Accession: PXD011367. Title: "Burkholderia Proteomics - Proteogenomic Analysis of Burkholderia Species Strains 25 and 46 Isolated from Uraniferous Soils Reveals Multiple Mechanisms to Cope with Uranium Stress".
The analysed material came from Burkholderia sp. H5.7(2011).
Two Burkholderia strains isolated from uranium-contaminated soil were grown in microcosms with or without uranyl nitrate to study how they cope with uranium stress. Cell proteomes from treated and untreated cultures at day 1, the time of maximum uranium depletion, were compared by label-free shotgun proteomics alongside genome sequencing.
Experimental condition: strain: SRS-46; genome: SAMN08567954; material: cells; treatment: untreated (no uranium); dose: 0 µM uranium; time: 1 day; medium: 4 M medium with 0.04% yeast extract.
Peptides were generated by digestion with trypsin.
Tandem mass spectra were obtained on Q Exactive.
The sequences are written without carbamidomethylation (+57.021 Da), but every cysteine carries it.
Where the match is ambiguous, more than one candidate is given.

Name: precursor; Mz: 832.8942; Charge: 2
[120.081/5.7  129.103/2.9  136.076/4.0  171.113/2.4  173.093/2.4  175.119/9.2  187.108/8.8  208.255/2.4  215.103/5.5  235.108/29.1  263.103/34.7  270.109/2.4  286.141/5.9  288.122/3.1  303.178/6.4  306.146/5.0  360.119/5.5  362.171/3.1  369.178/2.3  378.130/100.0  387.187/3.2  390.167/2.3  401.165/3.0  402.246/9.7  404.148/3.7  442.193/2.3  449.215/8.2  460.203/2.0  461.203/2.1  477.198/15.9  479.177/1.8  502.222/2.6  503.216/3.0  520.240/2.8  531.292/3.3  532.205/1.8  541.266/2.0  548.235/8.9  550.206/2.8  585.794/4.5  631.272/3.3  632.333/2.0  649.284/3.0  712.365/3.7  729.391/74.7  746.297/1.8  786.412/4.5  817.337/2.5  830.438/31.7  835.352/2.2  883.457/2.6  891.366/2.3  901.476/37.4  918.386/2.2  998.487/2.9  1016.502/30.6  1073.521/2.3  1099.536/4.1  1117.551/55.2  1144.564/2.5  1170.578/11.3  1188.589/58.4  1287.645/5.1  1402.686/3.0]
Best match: DFDVATDATPTEVQR
Assignment confidence: 0.99
Other candidates: none found
PTMs: none | Molecular formula: C70H109N19O28 | Calculated mass: 1663.7689 Da | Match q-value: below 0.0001 | Observed mass: 1663.774 Da
Labelled peaks:
[120.081/5.7(F immonium)  129.103/2.9(unknown)  136.076/4.0(unknown)  171.113/2.4(internal VA)  173.093/2.4(internal AT)  175.119/9.2(y1)  187.108/8.8(internal DV-CO)  208.255/2.4(unknown)  215.103/5.5(internal DV)  235.108/29.1(a2)  263.103/34.7(b2)  270.109/2.4(unknown)  286.141/5.9(internal DVA)  288.122/3.1(unknown)  303.178/6.4(y2)  306.146/5.0(unknown)  360.119/5.5(b3-H2O)  362.171/3.1(internal FDV)  369.178/2.3(unknown)  378.130/100.0(b3)  387.187/3.2(internal DVAT)  390.167/2.3(unknown)  401.165/3.0(unknown)  402.246/9.7(y3)  404.148/3.7(unknown)  442.193/2.3(unknown)  449.215/8.2(unknown)  460.203/2.0(unknown)  461.203/2.1(unknown)  477.198/15.9(b4)  479.177/1.8(unknown)  502.222/2.6(unknown)  503.216/3.0(unknown)  520.240/2.8(a5)  531.292/3.3(y4)  532.205/1.8(unknown)  541.266/2.0(unknown)  548.235/8.9(b5)  550.206/2.8(unknown)  585.794/4.5(y11-H2O++)  631.272/3.3(b6-H2O)  632.333/2.0(y5)  649.284/3.0(b6)  712.365/3.7(y6-NH3)  729.391/74.7(y6)  746.297/1.8(b7-H2O)  786.412/4.5(unknown)  817.337/2.5(b8-H2O)  830.438/31.7(y7)  835.352/2.2(b8)  883.457/2.6(y8-H2O)  891.366/2.3(unknown)  901.476/37.4(y8)  918.386/2.2(b9-H2O)  998.487/2.9(y9-H2O)  1016.502/30.6(y9)  1073.521/2.3(unknown)  1099.536/4.1(y10-H2O)  1117.551/55.2(y10)  1144.564/2.5(unknown)  1170.578/11.3(y11-H2O)  1188.589/58.4(y11)  1287.645/5.1(y12)  1402.686/3.0(y13)]